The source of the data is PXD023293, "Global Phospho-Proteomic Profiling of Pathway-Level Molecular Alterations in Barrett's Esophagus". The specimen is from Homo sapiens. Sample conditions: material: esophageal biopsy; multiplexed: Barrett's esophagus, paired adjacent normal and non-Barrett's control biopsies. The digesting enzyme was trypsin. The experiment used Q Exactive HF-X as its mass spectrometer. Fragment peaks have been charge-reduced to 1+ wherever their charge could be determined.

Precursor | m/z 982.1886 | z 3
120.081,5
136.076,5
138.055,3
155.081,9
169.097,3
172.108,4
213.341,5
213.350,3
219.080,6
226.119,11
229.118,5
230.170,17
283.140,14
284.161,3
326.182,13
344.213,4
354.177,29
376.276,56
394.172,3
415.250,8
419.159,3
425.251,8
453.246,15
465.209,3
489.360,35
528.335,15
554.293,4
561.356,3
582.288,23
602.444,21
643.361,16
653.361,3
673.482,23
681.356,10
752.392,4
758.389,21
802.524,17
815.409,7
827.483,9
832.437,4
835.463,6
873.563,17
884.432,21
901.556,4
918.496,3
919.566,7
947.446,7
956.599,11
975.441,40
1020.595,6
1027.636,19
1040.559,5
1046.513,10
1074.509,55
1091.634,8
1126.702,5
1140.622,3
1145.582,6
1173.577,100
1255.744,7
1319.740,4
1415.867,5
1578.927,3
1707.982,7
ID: (+229.16)-NAIDDGC(+57.02)VVPGAGAVEVAM(+15.99)AEALIK(+229.16) (0.99)
PTMs: a TMT 6/10/11-plex tag on the N-terminus, carbamidomethylation on C7, oxidation on M19 and a TMT 6/10/11-plex tag on K25
Elemental formula: C121[13C]8H216N30[15N]2O41S2
Mass error: -0.4 ppm
Backbone bonds with an ion: 18 of 24
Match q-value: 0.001
What each peak is: 155.081: int. PG, 219.080: int. AM(+15.99), 226.119: int. PGA, 229.118: int. ID, 230.170: whole tag, 283.140: int. PGAG, 344.213: b1, 354.177: int. PGAGA, 376.276: y1, 415.250: b2, 419.159: int. AM(+15.99)AE, 453.246: int. PGAGAV, 489.360: y2, 528.335: b3, 602.444: y3, 643.361: b4, 673.482: y4, 758.389: b5, 802.524: y5, 815.409: b6, 873.563: y6, 947.446: a7, 956.599: y7-CH4SO, 975.441: b7, 1020.595: y7, 1027.636: y8-CH4SO, 1046.513: a8, 1074.509: b8, 1091.634: y8, 1126.702: y9-CH4SO, 1145.582: a9, 1173.577: b9, 1255.744: y10-CH4SO, 1319.740: y10, 1707.982: y16-CH4SO